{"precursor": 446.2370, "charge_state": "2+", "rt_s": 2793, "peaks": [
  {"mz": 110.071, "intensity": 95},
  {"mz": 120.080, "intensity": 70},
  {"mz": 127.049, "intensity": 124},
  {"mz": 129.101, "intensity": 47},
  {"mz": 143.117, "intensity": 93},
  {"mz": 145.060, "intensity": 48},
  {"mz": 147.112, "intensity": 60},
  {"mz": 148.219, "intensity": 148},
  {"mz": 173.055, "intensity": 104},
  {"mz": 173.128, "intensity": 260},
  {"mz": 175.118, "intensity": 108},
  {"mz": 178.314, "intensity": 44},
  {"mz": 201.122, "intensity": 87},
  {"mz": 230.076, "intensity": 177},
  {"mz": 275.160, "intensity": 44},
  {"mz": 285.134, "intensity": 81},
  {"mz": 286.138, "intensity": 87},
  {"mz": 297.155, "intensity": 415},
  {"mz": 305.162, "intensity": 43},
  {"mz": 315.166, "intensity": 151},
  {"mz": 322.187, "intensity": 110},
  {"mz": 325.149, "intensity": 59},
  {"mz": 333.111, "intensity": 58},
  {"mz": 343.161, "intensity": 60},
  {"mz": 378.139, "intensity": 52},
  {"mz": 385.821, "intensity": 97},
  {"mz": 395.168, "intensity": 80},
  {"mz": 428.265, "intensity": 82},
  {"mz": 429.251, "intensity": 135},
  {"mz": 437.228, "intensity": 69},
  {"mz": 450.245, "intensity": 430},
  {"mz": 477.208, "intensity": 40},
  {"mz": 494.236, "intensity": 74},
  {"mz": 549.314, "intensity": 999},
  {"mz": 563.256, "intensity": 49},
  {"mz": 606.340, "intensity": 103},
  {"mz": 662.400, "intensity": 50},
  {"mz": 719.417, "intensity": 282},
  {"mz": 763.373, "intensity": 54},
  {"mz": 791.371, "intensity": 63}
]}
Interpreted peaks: 549.314 -> y4 | 450.245 -> y3 | 719.417 -> y6 | 230.076 -> b3 | 315.166 -> a4 | 322.187 -> y2 | 175.118 -> y1 | 173.055 -> b2 | 286.138 -> int. DGL | 120.080 -> F immonium | 437.228 -> precursor-H2O++ | 343.161 -> b4 | 325.149 -> b4-H2O | 662.400 -> y5 | 145.060 -> a2 | 275.160 -> y4++ | 305.162 -> y2-NH3
Best hit: GDGLVQFR (secure)
PTMs: none
Chemical formula: C39H62N12O12
Monoisotopic mass: 890.4610 Da
Precursor mass error: -1.8 ppm
Explained intensity: 55%
Bonds covered: 6 of 7
Measured neutral mass: 890.459 Da
Specificity: one end was not made by the enzyme
Residues whose order the peaks leave open: G1-D2

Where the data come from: The study covers Yarrowia lipolytica and Rhodotorula toruloides. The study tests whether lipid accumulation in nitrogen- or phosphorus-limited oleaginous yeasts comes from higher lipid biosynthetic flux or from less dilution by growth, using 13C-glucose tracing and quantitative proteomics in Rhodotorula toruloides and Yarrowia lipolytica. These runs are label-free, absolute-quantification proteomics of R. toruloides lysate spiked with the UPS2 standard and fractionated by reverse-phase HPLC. Sample details: strain: IFO0880; material: cells; method: label-free data-dependent acquisition, Orbitrap Fusion Lumos. Cleavage enzyme: trypsin. The fragmentation method was HCD.